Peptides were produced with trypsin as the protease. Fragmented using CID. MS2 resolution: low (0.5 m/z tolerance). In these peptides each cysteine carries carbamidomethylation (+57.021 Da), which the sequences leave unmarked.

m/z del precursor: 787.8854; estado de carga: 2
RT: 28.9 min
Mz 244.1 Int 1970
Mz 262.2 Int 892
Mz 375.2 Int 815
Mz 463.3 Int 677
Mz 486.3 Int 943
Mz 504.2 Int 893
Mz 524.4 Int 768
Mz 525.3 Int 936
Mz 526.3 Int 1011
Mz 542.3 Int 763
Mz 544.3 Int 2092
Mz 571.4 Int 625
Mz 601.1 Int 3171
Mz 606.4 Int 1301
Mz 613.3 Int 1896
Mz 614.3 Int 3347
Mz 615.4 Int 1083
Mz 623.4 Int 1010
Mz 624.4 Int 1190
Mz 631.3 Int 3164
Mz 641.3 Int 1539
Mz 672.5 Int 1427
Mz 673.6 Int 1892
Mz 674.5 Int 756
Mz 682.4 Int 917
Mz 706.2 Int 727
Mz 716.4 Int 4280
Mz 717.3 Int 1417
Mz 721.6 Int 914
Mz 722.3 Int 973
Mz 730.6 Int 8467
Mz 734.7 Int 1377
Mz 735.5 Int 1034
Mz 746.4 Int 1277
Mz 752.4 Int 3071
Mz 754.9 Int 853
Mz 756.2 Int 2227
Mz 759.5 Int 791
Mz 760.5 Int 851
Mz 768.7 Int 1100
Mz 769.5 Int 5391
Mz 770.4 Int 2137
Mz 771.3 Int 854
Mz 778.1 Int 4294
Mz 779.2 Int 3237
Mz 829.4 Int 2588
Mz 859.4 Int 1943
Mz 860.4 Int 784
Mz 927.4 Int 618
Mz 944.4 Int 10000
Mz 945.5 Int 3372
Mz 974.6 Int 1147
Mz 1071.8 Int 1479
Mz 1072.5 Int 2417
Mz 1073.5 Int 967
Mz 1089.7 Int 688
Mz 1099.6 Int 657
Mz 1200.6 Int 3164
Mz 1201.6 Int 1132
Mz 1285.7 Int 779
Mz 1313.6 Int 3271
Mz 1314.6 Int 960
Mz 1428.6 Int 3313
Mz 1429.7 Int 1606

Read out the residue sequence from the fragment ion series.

Precursor m/z = 787.8854, charge = 2+, neutral mass = 1573.756 Da.

The y ladder begins at 19.018 (water plus a proton) and is read from the C-terminus:
y2 262.2: +243.2 = a gap that fits D + K/Q, or E + N, or G + W, or R + S (order open)
y3 375.2: +113.0 = L/I
y5 631.3: +256.1 = tentatively K/Q + K/Q
y6 746.4: +115.1 = D
y7 859.4: +113.0 = L/I
y8 974.6: +115.2 = D
y9 1089.7: +115.1 = D
Difference between MH+ and the last y ion: 485.1 = an unassigned stretch

b ladder from the N-terminus, baseline proton = 1.007:
b? 486.3: +485.3 = an unassigned stretch
b? 716.4: +230.1 = a gap that fits D + D, or E + T, or M + V (order open)
b? 829.4: +113.0 = L/I
b? 944.4: +115.0 = D
b? 1072.5: +128.1 = K/Q
b? 1200.6: +128.1 = K/Q
b? 1313.6: +113.0 = L/I
b? 1428.6: +115.0 = D
Subtracting water and the last b ion from MH+: 128.2 = K/Q

So far the sequence reads {485.3}DDLD(K/Q)(K/Q)LD(K/Q), with masses in place of the unread parts. L stands for leucine or isoleucine, which have the same mass.

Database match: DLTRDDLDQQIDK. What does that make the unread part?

- DLTR: calculated 485.260, observed 485.3
Its calculated mass is 1573.758 Da, and the precursor gives 1573.756.

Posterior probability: 0.99
Annotation: 244.1 is y2-H2O, 262.2 is y2, 375.2 is y3, 486.3 is b4, 613.3 is y5-H2O, 614.3 is y5-NH3 or y10-H2O++, 623.4 is y10++, 631.3 is y5, 716.4 is b6, 717.3 is b6 iso1, 730.6 is y12++, 746.4 is y6, 829.4 is b7, 859.4 is y7, 860.4 is y7 iso1, 927.4 is b8-NH3, 944.4 is b8, 945.5 is b8 iso1, 974.6 is y8, 1072.5 is b9, 1073.5 is b9 iso1, 1089.7 is y9, 1200.6 is b10, 1201.6 is b10 iso1, 1285.7 is a11, 1313.6 is b11, 1314.6 is b11 iso1, 1428.6 is b12, 1429.7 is b12 iso1